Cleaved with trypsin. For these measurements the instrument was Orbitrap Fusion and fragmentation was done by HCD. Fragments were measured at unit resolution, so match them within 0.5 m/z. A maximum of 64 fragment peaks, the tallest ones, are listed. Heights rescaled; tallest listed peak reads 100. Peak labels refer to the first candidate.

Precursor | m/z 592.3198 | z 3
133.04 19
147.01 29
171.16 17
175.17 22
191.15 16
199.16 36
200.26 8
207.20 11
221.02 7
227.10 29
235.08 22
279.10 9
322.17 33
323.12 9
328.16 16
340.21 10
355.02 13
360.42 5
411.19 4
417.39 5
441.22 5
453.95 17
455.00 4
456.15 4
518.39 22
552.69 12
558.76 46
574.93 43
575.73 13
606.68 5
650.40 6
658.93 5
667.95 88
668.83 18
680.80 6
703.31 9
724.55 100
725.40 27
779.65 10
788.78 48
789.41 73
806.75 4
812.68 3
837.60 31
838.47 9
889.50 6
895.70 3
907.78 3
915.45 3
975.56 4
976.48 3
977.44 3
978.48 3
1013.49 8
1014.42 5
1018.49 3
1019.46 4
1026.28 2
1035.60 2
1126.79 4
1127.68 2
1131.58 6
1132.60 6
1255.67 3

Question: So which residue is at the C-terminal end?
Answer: Arginine (R)

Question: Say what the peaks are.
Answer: 175.17 is y1 +R, 322.17 is y2 +F, 453.95 is y7(2+), 1035.60 is y8 +E, 518.39 is y8(2+), 574.93 is y9(2+) +L, 667.95 is y10(2+) +W, 724.55 is y11(2+) +L, 789.41 is y12(2+) +E, 837.60 is y13(2+) +P, 558.76 is y13(3+), 199.16 is b2 +TP, 328.16 is b3 +E, 441.22 is b4 +L, 606.68 is b10(2+), 703.31 is y5-NH3, 889.50 is y7-NH3, 658.93 is y10-H2O(2+), 171.16 is a2

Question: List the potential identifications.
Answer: TPELWLESVRLEFR
Match probability: 99%

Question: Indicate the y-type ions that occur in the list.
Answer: y1, y2, y7, y8, y9, y10, y11, y12 and y13.

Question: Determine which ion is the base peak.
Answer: The peak at m/z 724.55 is assigned to y11(2+), which represents the last 11 residues (LWLESVRLEFR), charge 2+.

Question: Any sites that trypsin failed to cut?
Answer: The sequence shows 1: after R10.